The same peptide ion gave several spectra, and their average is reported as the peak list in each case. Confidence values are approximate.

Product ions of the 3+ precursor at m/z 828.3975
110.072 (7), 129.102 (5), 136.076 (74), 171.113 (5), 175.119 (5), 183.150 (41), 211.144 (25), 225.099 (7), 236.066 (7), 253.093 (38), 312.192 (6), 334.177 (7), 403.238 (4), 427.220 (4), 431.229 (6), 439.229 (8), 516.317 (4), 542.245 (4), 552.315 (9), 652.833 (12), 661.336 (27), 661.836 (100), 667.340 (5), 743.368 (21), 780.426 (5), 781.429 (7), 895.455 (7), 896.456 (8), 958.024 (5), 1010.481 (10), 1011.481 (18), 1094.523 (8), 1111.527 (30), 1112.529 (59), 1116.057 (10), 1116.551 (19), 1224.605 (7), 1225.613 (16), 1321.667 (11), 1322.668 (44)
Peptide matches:
#1 DHPLFWLVHDEPNAWQTSYK [tentative, 60%]
#2 something else [tentative, 40%]
Labelled peaks: {"1094.52": "y9", "1116.06": "y18(2+)", "253.09": "b2 +DH", "129.10": "y1-18", "225.10": "a2", "110.07": "H immonium", "136.08": "Y immonium", "1116.55": "y18(2+) M+1"}

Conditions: Taxon: Escherichia coli. The fragmentation method was HCD.